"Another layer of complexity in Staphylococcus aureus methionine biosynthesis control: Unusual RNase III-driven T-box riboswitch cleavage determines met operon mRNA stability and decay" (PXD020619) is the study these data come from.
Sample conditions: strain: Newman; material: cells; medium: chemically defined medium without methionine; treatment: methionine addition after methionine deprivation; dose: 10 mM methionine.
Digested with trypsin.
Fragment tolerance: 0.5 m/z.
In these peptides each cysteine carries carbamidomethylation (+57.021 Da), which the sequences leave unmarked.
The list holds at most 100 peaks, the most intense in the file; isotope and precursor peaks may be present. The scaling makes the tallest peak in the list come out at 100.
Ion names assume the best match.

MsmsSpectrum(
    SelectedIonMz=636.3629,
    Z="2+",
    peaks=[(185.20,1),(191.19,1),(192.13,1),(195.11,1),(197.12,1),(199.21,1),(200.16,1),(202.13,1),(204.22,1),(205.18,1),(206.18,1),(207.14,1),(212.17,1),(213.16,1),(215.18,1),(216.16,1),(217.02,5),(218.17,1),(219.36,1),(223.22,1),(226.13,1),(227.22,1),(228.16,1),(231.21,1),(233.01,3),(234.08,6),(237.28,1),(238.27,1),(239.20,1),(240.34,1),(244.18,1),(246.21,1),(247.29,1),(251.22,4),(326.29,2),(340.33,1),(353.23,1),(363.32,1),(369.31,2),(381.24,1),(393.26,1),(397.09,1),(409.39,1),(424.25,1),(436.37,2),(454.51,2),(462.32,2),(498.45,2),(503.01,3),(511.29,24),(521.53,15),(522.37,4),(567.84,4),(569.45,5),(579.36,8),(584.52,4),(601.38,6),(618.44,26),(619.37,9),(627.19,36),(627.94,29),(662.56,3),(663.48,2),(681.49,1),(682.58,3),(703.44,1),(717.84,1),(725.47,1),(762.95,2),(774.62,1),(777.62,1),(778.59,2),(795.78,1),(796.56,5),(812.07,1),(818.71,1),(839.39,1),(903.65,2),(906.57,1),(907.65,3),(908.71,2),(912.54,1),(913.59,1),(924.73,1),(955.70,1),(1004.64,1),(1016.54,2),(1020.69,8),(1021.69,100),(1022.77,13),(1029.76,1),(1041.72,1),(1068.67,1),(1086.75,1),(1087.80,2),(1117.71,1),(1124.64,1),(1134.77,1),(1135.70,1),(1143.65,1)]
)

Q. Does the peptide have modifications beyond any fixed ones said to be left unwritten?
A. Yes, namely a heavy SILAC label on K2 and a heavy SILAC label on R11.

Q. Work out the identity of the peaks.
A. y3 +IAR[Label:13C(6)15N(4)] 369.31, y4 +E 498.45, y5 +A 569.45, y6 +L 682.58, y7 +N 796.56, y9 +PQ 1021.69, y9^2 511.29, y10^2 +K[Label:13C(6)15N(2)] 579.36, b2 +NK[Label:13C(6)15N(2)] 251.22, b10 1087.80, y7-H2O 778.59, y8-NH3 907.65, precursor-H2O^2 627.19, y8-NH3 isotope 908.71, y9 isotope 1022.77

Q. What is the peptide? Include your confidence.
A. NK[Label:13C(6)15N(2)]PQNLAEIAR[Label:13C(6)15N(4)] (0.99)

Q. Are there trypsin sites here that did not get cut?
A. Missed cleavages: none.

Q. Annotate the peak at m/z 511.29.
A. The peak at m/z 511.29 is the ion y9^2, which here means the last 9 residues (PQNLAEIAR), charge 2+.